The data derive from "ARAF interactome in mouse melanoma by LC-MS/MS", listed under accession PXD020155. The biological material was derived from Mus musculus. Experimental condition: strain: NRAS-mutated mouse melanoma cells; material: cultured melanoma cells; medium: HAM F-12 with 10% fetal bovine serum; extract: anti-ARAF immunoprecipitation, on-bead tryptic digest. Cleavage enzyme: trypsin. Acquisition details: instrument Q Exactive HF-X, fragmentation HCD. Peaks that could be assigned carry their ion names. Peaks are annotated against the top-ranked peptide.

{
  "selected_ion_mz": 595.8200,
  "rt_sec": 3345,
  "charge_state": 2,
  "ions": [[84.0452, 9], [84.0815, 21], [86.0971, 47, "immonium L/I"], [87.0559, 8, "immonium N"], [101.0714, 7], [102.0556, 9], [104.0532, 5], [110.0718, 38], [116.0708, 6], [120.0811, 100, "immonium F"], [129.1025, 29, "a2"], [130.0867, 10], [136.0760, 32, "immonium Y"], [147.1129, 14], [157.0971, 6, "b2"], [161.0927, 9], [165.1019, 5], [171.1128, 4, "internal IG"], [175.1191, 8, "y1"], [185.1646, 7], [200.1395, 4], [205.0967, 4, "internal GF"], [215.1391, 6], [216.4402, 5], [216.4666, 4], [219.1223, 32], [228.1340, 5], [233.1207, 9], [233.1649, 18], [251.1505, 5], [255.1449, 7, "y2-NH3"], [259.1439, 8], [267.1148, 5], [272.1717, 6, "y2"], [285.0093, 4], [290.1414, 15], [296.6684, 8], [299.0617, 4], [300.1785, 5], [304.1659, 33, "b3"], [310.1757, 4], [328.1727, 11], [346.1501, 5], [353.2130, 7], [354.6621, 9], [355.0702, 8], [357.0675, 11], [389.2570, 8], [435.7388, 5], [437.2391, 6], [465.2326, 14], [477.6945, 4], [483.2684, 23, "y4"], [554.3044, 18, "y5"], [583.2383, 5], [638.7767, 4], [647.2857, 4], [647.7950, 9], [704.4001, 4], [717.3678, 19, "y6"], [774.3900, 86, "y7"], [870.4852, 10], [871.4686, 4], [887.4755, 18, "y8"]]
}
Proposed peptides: {"VGFIGYAPNPR": 0.99}
PTMs: none
Elemental formula: C56H83N15O14
Calculated monoisotopic mass: 1189.6244 Da
Backbone bonds with an ion: 8 of 10
Protein: PAN2-PAN3 deadenylation complex catalytic subunit Pan2 (Pan2, Q8BGF7)
Residues: 437-447
Organism: Mus musculus
Measured neutral mass: 1189.625 Da